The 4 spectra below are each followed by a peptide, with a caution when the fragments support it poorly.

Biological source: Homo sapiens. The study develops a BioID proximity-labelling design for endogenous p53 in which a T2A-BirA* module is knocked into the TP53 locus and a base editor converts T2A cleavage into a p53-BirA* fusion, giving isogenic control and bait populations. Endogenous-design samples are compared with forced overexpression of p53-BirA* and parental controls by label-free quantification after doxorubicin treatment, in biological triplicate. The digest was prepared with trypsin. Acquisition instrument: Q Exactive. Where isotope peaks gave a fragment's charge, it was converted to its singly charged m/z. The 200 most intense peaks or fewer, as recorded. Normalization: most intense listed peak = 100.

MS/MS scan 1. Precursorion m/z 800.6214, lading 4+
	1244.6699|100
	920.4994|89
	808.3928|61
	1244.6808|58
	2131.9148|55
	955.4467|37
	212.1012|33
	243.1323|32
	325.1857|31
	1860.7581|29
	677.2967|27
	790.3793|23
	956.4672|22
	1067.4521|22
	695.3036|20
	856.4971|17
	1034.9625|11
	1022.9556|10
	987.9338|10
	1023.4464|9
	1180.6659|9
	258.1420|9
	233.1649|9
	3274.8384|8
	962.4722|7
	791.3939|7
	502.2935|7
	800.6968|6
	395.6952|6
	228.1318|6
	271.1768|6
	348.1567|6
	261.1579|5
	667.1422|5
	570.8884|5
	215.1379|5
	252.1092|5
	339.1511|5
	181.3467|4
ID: HNQVESIFLSAIDM(ox)YGHQFC(cys)IENLQK
Confidence: 35%
Other contenders: another sequence or form (65%)
Peak labels:
y4+	502.29
y14+	1860.76
y16++	1022.96
y17+	2131.91
b2+	252.11
b6+	695.30
b6++	348.16
b7+	808.39
b8+	955.45
y2-NH3+	258.14
b6-H2O+	677.30
b6-H2O++	339.15
b7-H2O+	790.38
b7-H2O++	395.70
b18-H2O++	1034.96

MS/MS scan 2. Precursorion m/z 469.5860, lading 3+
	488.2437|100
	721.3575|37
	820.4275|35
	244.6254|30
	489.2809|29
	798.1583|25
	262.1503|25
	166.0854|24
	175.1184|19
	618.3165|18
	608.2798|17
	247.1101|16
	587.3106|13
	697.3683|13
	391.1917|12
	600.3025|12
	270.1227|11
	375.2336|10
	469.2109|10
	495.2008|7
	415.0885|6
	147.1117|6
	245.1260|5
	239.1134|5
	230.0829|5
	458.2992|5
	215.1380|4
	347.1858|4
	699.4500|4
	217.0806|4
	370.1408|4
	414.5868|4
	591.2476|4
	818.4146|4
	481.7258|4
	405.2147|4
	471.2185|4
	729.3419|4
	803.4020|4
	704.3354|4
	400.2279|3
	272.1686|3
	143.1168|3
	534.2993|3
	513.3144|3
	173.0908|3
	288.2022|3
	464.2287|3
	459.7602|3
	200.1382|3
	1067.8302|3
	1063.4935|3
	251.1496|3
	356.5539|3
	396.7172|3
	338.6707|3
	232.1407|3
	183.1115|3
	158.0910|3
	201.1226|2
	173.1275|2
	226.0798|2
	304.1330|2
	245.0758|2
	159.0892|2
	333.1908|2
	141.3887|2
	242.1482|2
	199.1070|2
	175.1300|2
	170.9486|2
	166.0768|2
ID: NENHLLVVPESR
Confidence: 99%
Theoretical neutral mass: 1405.7314 Da; Precursor error: +3.4 ppm; Residues the ladder does not order: N1-L5
Peak labels:
y1+	175.12
y2+	262.15
y3+	391.19
y4+	488.24
y4++	244.63
y5+	587.31
b5+	608.28
b6+	721.36
b7+	820.43
y1-NH3+	158.09
y4-NH3+	471.22
b2-H2O+	226.08
b5-NH3+	591.25
b6-NH3+	704.34
b7-NH3+	803.40
internal ES	217.08
internal HL	251.15
y4++ iso1	245.13

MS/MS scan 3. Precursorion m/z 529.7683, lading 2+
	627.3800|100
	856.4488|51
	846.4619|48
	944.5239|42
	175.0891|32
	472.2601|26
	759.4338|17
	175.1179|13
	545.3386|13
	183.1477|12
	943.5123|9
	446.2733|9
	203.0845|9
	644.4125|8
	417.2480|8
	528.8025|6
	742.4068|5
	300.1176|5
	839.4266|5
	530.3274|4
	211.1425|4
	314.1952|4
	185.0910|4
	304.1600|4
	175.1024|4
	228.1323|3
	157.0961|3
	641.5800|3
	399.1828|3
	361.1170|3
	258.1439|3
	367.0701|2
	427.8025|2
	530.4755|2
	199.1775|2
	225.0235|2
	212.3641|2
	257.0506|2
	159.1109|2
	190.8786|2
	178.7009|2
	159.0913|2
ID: AMNDPLLER
Confidence: 99%
Theoretical neutral mass: 1057.5226 Da; Precursor error: -0.5 ppm; Residues the ladder does not order: A1-M2, P5-L6
Peak labels:
y1+	175.12
y2+	304.16
y3+	417.25
y5+	627.38
y5++	314.20
y6+	742.41
y7+	856.45
b2+	203.08
y7-NH3+	839.43
a2+	175.09
internal PL-CO	183.15
internal PL	211.14
internal MND	361.12

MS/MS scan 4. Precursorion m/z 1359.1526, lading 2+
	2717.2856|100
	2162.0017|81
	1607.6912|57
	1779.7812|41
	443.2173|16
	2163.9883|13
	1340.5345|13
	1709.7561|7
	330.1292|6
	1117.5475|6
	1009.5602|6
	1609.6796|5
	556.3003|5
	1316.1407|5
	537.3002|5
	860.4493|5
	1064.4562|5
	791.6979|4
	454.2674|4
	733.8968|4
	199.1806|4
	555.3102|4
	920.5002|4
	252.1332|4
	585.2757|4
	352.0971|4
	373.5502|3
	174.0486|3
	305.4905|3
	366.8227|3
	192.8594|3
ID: IIEEAPATIATPAVFEHMEQC(cys)AVK
Confidence: 35%
Other contenders: another sequence or form (65%)
Peak labels:
y10+	1340.53
y13+	1607.69
y15+	1779.78
y19+	2162.00
b5+	556.30
b10+	1009.56
b9-H2O+	920.50
a2+	199.18
p+	2717.29
internal EEA	330.13
internal PATIA	454.27
internal PATIAT	555.31